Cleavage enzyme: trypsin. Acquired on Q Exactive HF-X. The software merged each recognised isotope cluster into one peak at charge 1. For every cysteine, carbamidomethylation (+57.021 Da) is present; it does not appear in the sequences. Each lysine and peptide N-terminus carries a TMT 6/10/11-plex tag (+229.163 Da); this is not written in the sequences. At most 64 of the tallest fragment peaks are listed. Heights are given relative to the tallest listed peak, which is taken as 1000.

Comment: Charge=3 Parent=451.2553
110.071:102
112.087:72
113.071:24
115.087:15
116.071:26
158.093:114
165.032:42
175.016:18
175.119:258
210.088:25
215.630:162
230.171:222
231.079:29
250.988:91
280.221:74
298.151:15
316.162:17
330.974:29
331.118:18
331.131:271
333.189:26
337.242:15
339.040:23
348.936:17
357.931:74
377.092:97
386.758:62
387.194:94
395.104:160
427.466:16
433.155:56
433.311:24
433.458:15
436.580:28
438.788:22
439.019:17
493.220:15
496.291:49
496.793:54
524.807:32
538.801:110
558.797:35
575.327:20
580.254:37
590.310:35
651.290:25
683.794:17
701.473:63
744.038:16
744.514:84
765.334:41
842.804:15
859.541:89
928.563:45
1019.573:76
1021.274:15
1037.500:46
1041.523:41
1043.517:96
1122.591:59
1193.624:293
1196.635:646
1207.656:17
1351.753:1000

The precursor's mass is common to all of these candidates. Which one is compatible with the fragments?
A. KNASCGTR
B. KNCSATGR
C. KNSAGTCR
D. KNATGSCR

Best fit: A

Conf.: 99%
What each peak is: y1 (175.119), y3 (333.189), y4 (493.220), y5 (580.254), y6 (651.290), y7 (765.334), b2 (701.473), b3²⁺ (386.758), b4 (859.541), b5 (1019.573), b6²⁺ (538.801), y1-NH3 (158.093), y3-NH3 (316.162), a3 (744.514), p (1351.753), immonium R-NH3 (112.087), whole tag (230.171)